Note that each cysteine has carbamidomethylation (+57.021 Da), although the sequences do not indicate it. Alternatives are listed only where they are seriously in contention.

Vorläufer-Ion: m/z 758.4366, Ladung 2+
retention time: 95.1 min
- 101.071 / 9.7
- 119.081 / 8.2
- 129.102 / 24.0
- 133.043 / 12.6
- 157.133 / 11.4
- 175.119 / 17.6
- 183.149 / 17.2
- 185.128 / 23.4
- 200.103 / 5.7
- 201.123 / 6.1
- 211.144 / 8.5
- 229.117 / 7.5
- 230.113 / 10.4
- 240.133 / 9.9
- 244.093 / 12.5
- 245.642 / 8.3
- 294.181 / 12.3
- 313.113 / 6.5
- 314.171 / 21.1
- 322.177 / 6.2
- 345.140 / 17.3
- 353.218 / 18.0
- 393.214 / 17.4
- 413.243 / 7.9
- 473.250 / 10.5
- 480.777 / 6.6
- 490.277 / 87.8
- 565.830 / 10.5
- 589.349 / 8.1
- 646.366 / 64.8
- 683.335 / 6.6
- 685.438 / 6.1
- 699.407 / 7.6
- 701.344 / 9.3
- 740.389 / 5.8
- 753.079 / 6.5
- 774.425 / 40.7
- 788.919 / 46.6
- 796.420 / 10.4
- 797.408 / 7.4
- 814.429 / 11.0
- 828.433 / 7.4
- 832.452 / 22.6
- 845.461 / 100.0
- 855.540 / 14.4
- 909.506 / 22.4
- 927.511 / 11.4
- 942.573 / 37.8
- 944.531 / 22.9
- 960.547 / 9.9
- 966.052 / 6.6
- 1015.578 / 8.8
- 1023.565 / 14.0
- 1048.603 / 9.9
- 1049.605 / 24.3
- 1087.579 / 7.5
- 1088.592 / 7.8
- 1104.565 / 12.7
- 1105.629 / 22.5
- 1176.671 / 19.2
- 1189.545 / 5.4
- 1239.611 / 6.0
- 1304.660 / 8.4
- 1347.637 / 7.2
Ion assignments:
175.119 → y1
322.177 → b3-H2O
393.214 → b4-H2O
685.438 → y6
855.540 → y8
942.573 → y9
1105.629 → y10
1176.671 → y11
Rank 1: EPIAYSGINIIGLR
Certainty: good
Molecular formula: C69H114N18O20
Theoretical neutral mass: 1514.8457 Da
Share of listed intensity explained: 13%
Bonds covered: 6 of 13
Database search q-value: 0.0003
Order not fixed by the main ion series: E1-I3, G7-I8, N9-L13
Looks chimeric with: LAEVSNSIIDQCVAQGVPFAR (3+), giving b2 185.128, b3 314.171, y4 490.277, y5 589.349, y6 646.366, b7 701.344, y7 774.425, b8 814.429, y8 845.461, b9 927.511, y9 944.531, y10 1104.565

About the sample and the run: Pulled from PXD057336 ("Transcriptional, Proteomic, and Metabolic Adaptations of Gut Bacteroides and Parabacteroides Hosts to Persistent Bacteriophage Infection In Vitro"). The study asks how gut Bacteroides and Parabacteroides hosts adapt to persistent phage infection (crAss-like and other phages), allowing phage and host to coexist. Four phage-host pairs were serially co-cultured with phage, or without phage as controls, for 5 days in FAB medium, with 4 biological replicates each. Cell pellets and culture supernatants were collected at mid-log phase on day 5 for proteomics. The proteins were cleaved with trypsin. Acquired on Orbitrap Exploris 480 with HCD.